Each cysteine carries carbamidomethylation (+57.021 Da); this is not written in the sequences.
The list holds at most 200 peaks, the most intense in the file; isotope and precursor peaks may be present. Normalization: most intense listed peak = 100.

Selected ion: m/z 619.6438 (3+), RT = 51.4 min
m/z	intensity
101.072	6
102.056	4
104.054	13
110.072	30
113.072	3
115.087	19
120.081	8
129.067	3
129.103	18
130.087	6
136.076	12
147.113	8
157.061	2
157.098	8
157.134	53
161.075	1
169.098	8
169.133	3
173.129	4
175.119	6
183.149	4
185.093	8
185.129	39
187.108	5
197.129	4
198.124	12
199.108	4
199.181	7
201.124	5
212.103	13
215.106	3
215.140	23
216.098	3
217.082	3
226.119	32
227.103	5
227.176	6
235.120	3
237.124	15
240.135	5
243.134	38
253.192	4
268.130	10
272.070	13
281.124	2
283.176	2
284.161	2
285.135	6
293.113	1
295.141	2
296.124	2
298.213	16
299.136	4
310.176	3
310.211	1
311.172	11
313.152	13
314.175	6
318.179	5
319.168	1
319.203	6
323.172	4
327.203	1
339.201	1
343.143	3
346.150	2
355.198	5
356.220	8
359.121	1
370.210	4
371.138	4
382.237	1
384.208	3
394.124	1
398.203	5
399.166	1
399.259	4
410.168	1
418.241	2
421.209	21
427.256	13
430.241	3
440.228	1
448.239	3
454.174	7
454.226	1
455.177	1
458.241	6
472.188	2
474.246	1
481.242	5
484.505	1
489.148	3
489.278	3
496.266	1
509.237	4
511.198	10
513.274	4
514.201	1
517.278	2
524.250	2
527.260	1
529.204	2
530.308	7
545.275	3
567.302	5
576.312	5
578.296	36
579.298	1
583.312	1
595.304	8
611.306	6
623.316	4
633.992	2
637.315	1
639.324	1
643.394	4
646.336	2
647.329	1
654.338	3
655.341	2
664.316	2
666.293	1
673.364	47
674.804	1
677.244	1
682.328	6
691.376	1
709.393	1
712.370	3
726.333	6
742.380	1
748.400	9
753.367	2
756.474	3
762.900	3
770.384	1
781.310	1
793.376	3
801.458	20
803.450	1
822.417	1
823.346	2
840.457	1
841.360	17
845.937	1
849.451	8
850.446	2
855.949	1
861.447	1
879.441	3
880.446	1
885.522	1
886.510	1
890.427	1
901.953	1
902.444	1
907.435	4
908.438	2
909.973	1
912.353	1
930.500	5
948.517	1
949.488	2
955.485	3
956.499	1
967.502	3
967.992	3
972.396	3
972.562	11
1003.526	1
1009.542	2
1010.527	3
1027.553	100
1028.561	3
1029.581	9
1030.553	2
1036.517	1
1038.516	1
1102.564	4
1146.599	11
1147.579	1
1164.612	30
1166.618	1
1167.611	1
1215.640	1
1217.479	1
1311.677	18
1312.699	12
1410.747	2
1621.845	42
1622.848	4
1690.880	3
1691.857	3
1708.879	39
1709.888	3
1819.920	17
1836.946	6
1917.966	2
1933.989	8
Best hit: VDENSPLFDKTGMLYK
Chance of being right: 0.90
Mods: none; Calculated mass: 1855.9026 Da; Precursor error: +3.7 ppm; Intensity explained: 9%; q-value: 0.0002; Measured neutral mass: 1855.910 Da
Ion assignments: 147.113 y1, 310.176 y2, 712.370 y6, 840.457 y7, 955.485 y8, 1102.564 y9, 1215.640 y10, 1312.699 y11, 879.441 y15(2+), 215.106 b2, 902.444 b8, 129.103 y1-18, 130.087 y1-17, 691.376 y12-18(2+), 748.400 y13-18(2+), 187.108 a2, 102.056 immonium E, 104.054 immonium M, 120.081 immonium F, 136.076 immonium Y
Probably mixed in: AILELPQSPNVFHPEKPSAVGSR (4+, m/z 619.09): 175.119 y1, 185.129 b2, 298.213 b3, 418.241 y4, 427.256 b4, 489.278 y5, 576.312 y6, 673.364 y7, 801.458 y8, 930.500 y9, 1027.553 y10, 1164.612 y11, 1311.677 y12, 1410.747 y13, 1621.845 y15, 1708.879 y16, 1836.946 y17, 1933.989 y18

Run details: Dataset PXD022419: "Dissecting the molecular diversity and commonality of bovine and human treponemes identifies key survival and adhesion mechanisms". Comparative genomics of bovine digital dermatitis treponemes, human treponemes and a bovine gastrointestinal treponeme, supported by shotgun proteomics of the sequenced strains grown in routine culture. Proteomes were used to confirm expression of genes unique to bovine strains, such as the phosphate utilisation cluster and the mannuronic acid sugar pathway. Sample conditions: material: cell pellet. Digestion of the proteins employed trypsin. MS used: Q Exactive.